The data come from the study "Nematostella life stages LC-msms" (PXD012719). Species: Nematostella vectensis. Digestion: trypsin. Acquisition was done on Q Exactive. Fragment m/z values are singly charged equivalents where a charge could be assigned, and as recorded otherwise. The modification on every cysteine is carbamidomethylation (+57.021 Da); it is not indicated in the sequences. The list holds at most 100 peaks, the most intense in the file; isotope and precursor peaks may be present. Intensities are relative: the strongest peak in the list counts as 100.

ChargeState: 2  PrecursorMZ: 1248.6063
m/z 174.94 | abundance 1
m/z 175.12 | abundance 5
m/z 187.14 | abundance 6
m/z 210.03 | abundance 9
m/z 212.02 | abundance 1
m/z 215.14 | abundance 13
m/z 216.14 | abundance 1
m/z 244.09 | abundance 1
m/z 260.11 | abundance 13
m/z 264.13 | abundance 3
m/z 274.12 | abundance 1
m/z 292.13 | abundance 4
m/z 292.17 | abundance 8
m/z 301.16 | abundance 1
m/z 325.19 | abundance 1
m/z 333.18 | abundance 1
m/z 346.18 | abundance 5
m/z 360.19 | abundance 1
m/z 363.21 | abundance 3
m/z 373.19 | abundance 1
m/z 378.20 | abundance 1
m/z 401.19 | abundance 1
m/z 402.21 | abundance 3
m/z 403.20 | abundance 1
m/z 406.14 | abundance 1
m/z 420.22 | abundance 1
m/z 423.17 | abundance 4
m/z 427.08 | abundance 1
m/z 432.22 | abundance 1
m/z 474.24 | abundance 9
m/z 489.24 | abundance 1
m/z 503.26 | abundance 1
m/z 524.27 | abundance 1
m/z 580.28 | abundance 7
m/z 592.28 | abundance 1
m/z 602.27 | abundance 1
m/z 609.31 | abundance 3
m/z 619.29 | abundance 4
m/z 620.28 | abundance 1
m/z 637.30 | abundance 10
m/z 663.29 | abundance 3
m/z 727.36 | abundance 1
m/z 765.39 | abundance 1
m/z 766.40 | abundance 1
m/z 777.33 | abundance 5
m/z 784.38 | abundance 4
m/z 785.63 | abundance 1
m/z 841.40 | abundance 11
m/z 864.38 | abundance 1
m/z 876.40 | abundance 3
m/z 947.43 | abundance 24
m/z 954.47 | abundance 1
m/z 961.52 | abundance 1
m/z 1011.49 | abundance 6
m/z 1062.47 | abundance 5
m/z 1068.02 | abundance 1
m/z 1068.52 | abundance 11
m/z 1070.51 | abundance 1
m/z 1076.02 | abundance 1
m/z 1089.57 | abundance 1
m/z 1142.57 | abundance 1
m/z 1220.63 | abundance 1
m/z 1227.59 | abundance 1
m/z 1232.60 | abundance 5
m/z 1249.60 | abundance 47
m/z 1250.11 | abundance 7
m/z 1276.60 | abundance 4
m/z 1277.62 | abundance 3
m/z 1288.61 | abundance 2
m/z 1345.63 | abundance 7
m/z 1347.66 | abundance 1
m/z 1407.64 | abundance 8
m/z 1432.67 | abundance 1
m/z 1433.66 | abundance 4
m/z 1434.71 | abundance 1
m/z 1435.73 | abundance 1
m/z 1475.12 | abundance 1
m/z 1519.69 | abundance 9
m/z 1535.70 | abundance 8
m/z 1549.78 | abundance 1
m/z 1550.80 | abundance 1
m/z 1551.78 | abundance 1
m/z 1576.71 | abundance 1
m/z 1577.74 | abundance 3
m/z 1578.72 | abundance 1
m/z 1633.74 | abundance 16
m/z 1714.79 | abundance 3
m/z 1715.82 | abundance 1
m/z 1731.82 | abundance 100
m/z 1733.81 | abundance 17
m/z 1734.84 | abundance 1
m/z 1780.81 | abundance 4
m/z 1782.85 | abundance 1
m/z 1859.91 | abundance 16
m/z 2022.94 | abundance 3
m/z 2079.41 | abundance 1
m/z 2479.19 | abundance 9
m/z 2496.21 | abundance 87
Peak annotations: 175.12: y1 +R; 432.22: y3 +QE; 503.26: y4 +A; 663.29: y5 +C; 777.33: y6 +N; 876.40: y7 +V; 947.43: y8 +A; 1062.47: y9 +D; 1276.60: y11 +TI; 1407.64: y12 +M; 1535.70: y13 +Q; 1731.82: y15 +PV; 1859.91: y16 +K; 1076.02: y18++ +QY; 215.14: b2 +TL; 346.18: b3 +M; 474.24: b4 +Q; 637.30: b5 +Y; 765.39: b6 +K; 961.52: b8 +PV; 1089.57: b9 +Q; 1549.78: b13; 1714.79: y15-NH3; 619.29: b5-H2O; 620.28: b5-NH3; 187.14: a2; 609.31: a5; 2496.21: precursor; 260.11: int(MQ); 264.13: int(QY-CO); 292.13: int(QY); 292.17: int(YK); 325.19: int(PVQ); 373.19: int(LMQ); 420.22: int(QYK); 423.17: int(MQY); 216.14: b2 M+1
Ranked matches:
- TLMQYKPVQMTIDAVNCAQER	0.99
PTMs: only the fixed ones; Chemical formula: C105H174N30O34S3; Theoretical neutral mass: 2495.1971 Da; Precursor error: +0.4 ppm; Share of listed intensity explained: 62%; Bonds covered: 16 of 20; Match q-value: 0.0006; From protein: Perilipin (NEMVEDRAFT_v1g237612, A7SZB9); Neutral mass: 2495.198 Da